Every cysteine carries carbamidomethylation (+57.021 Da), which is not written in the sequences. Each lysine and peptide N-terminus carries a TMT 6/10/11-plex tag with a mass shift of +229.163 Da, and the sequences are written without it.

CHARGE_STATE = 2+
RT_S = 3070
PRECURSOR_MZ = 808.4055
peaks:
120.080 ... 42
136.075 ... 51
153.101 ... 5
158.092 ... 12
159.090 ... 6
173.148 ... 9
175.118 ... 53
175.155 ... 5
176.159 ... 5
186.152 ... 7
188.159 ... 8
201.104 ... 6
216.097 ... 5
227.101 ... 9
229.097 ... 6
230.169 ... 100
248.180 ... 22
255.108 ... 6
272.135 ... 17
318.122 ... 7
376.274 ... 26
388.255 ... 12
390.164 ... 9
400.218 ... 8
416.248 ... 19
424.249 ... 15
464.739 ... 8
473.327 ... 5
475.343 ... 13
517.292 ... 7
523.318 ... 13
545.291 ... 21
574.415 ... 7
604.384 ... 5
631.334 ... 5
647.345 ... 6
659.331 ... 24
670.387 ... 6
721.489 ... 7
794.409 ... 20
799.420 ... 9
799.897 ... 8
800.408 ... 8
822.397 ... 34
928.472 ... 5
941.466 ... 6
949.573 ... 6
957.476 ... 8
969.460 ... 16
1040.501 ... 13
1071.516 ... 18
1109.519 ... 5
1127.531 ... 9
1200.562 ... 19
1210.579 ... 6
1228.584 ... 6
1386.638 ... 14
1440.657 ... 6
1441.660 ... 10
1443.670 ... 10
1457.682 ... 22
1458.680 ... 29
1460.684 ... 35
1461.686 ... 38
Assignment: WENYFASTVNR
Confidence: 99%
Formula: C71[13C]4H107N18[15N]O21 | Calculated mass: 1614.7993 Da | Precursor error: -1.8 ppm | Intensity explained: 56% | Bond coverage: 9 of 10 | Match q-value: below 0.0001 | Source protein: TBC1 domain family member 2B (TBC1D2B, Q9UPU7) | Order not fixed by the main ion series: V9-N10
Fragment ions:
imm F	120.080
imm Y	136.075
y1-NH3	158.092
imm W	159.090
y1	175.118
whole tag	230.169
y2-NH3	272.135
a1	388.255
b1	416.248
a2	517.292
b2	545.291
a3	631.334
y6	647.345
b3	659.331
y7	794.409
prec-NH3++	799.897
b4	822.397
a5	941.466
y8	957.476
b5	969.460
b6	1040.501
y9	1071.516
b7-H2O	1109.519
b7	1127.531
y10	1200.562
b8-H2O	1210.579
b8	1228.584

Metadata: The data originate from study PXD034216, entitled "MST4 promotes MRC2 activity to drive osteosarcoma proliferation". The sample was prepared from Homo sapiens. The proteins were cleaved with trypsin. Acquisition details: instrument Orbitrap Fusion, fragmentation HCD.